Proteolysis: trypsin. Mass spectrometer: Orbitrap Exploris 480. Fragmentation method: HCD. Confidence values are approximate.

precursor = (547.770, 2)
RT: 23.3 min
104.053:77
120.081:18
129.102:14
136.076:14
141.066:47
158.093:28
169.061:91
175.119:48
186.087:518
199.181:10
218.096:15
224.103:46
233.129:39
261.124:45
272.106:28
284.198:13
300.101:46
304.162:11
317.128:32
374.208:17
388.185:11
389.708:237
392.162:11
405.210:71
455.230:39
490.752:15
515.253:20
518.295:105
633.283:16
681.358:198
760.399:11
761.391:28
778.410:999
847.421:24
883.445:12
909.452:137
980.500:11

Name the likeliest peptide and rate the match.
ANMPYITER (confidence 99%)

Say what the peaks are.
Imm-M = 104.053, Imm-Y = 136.076, a2 = 158.093, b2-NH3 = 169.061, y1 = 175.119, b2 = 186.087, internal PY-CO = 233.129, internal PY = 261.124, b3-NH3 = 300.101, y2 = 304.162, b3 = 317.128, internal PYI = 374.208, y3-NH3 = 388.185, y6++ = 389.708, internal MPY = 392.162, y3 = 405.210, y7++ = 455.230, y4 = 518.295, y5 = 681.358, y6-H2O = 760.399, y6-NH3 = 761.391, y6 = 778.410, y7 = 909.452

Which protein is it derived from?
Small ribosomal subunit protein uS2 (rpsB, F0RC28, Cellulophaga lytica), residues 88 to 96.